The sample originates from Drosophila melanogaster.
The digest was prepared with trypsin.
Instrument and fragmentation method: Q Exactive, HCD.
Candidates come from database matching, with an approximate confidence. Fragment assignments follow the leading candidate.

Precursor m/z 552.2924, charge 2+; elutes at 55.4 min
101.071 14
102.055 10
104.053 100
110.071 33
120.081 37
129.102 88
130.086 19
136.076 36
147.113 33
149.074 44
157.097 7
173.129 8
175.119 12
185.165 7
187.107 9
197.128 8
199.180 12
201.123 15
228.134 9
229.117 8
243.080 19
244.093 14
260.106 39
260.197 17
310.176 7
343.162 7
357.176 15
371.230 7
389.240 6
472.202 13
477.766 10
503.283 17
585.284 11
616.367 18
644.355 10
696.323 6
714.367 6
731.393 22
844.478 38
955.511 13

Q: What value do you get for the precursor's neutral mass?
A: (m/z − 1.00728) × 2 = 1102.570 Da.

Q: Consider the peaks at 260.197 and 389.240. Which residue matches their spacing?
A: That is a gap of 129.043, so it matches glutamate (E) (residue mass 129.043).

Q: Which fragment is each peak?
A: 104.053 = M immonium | 129.102 = y1-H2O | 260.106 = b2 | 844.478 = y7 | 147.113 = y1 | 731.393 = y6 | 130.086 = y1-NH3 | 243.080 = b2-NH3 | 616.367 = y5 | 503.283 = y4 | 260.197 = y2 | 201.123 = int(LD-CO) | 357.176 = int(QLD) | 101.071 = Q immonium | 244.093 = int(NE) | 472.202 = int(DINE) | 955.511 = y8-NH3 | 477.766 = y8-H2O++ | 102.055 = E immonium | 228.134 = int(IN) | 229.117 = int(LD) | 343.162 = int(DIN) | 371.230 = y3-H2O | 389.240 = y3 | 714.367 = y6-NH3

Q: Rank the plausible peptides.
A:
1) MQLDINELK - secure, 99%

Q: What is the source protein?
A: NF-kappa-B essential modulator (key, Q9GYV5), residues 249 to 257; number of other genes with the same peptide: 1.

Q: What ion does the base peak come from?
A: For m/z 104.053, the assignment is M immonium: the immonium ion of methionine.

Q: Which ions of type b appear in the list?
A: b2.